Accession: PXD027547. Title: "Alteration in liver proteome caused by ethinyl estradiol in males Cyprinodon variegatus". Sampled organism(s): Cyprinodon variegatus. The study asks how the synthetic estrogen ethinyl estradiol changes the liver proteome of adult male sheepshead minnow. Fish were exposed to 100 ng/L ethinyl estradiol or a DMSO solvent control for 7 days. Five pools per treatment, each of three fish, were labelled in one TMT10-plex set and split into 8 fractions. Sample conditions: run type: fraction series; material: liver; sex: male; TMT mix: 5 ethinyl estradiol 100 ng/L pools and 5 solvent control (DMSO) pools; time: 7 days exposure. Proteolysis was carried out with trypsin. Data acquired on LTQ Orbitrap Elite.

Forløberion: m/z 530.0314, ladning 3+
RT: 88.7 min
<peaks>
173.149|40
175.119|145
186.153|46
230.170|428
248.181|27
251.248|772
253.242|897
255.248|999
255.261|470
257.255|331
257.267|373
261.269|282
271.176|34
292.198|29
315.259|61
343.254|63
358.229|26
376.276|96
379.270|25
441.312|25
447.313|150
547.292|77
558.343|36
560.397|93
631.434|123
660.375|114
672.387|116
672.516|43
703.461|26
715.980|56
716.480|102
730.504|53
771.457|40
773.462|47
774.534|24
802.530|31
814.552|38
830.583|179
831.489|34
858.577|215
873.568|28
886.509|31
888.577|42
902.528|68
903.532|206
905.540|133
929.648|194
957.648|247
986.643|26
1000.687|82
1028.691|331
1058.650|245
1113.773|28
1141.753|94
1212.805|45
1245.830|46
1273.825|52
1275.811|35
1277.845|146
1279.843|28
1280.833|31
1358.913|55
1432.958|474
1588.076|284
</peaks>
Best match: (tmt)-LK(tmt)GTVALAK(tmt) (0.99)
Calculated monoisotopic mass: 1587.0692 Da; Precursor error: +2.0 ppm; Bonds covered: 8 of 8; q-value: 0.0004
Annotation:
ion	m/z
tag ion	230.170
a1	315.259
b1	343.254
y1	376.276
b3++	379.270
y2	447.313
y3	560.397
y4	631.434
a2	672.516
y5	730.504
a4	830.583
b4	858.577
y7	888.577
a5	929.648
b5	957.648
a6	1000.687
b6	1028.691
b8	1212.805
y8	1245.830
precursor	1588.076